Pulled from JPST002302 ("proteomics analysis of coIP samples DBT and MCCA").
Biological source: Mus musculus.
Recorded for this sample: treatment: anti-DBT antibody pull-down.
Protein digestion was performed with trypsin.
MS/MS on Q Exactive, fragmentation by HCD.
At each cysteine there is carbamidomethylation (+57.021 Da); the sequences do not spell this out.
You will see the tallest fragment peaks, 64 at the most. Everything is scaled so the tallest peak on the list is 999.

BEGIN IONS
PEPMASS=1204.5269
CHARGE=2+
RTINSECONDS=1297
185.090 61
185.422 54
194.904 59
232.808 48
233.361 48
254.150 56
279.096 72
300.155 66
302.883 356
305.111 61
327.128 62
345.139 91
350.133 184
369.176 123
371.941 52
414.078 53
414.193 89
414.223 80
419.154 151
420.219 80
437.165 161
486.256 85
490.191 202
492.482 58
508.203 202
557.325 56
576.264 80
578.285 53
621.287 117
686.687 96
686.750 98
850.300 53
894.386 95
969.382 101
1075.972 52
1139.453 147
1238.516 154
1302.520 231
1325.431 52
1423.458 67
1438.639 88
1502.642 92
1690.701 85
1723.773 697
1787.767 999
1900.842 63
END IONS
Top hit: SAYDALPSTTVVSM(+15.99)ACCASGSTR, 0.90
PTMs: oxidation on M14 | Precursor error: -2.6 ppm | Intensity explained: 69% | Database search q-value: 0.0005 | Protein's organism: Mus musculus | Neutral mass: 2407.039 Da
Assigned peaks: y17 at 1787.767, y17-CH4SO at 1723.773, y12 at 1302.520, b5 at 508.203, b5-H2O at 490.191, internal-AYD at 350.133, b4 at 437.165, y12-CH4SO at 1238.516, b4-H2O at 419.154, y11-CH4SO at 1139.453, b6 at 621.287, y9 at 969.382, y17++ at 894.386, y14 at 1502.642, y14-CH4SO at 1438.639, internal-PSTTV at 486.256, y16 at 1690.701, y4 at 420.219, internal-YD at 279.096, internal-DAL at 300.155, y18 at 1900.842, internal-PS at 185.090, y6 at 578.285